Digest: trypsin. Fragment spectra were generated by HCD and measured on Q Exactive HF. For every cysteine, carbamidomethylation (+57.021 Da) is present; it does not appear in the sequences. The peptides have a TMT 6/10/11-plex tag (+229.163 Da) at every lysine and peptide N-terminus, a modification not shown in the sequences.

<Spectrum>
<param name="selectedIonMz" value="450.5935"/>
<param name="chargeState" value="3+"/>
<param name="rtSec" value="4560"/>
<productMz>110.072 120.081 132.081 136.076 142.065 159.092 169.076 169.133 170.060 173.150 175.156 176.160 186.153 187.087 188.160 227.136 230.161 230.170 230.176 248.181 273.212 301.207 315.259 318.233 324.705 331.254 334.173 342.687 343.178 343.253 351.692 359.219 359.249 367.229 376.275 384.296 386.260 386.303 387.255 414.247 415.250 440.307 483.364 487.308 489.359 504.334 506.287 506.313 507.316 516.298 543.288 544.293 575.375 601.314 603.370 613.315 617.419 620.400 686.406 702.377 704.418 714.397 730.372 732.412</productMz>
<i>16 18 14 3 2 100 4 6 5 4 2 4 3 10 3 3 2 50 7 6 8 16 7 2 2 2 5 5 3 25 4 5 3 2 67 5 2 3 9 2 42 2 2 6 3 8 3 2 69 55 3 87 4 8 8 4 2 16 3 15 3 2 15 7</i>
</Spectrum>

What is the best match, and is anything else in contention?
- ANEWLMK - firm, 99%

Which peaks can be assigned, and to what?
159.092  W immonium
230.170  cleaved tag
273.212  a1+
301.207  b1+
359.249  y1-NH3+
376.275  y1+
387.255  a2+
415.250  b2+
507.316  y2+
516.298  a3+
544.293  b3+
603.370  y3-NH3+
620.400  y3+
702.377  a4+
730.372  b4+

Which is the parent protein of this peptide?
Myosin-14 (MYH14, Q7Z406), residues 607 to 613.